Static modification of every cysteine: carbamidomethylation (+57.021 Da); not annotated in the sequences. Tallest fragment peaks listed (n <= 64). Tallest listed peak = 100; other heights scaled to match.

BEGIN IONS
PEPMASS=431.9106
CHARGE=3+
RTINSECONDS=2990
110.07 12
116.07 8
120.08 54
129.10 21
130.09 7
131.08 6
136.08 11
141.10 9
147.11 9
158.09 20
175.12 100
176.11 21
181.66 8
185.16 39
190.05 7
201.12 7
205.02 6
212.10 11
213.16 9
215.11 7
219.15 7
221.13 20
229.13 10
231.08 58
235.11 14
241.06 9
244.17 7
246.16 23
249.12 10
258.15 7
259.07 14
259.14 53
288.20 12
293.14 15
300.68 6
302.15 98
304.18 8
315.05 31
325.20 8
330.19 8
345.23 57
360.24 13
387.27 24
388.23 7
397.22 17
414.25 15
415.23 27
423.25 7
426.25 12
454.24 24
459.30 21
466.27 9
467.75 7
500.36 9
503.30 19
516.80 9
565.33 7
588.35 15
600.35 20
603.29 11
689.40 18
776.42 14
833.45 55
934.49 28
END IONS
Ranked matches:
1. IVFTGSTEVGKR, probability 99%
PTMs: none | Chemical formula: C57H96N16O18 | Theoretical neutral mass: 1292.7089 Da | Precursor error: +0.9 ppm | Intensity explained: 32% | Backbone bonds with an ion: 9 of 11 | Species: Mycobacterium tuberculosis | Observed mass: 1292.710 Da | Order not shown by the fragments: I1-V2, G10-K11
Peak annotations:
- y1, 175.12
- y3, 360.24
- y4, 459.30
- y5, 588.35
- y6, 689.40
- y7, 776.42
- y8, 833.45
- y9++, 467.75
- b2, 213.16
- b9, 934.49
- y1-NH3, 158.09
- a2, 185.16
- Imm-F, 120.08
Probable co-eluting peptide: RPAEPNQIVLR (3+), giving y2 288.20, b3 325.20, y3 387.27, b4 454.24, y4 500.36

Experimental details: Sample source (organism): Mycobacterium tuberculosis H37Rv. Digestion protease: trypsin. MS instrument: Orbitrap Eclipse.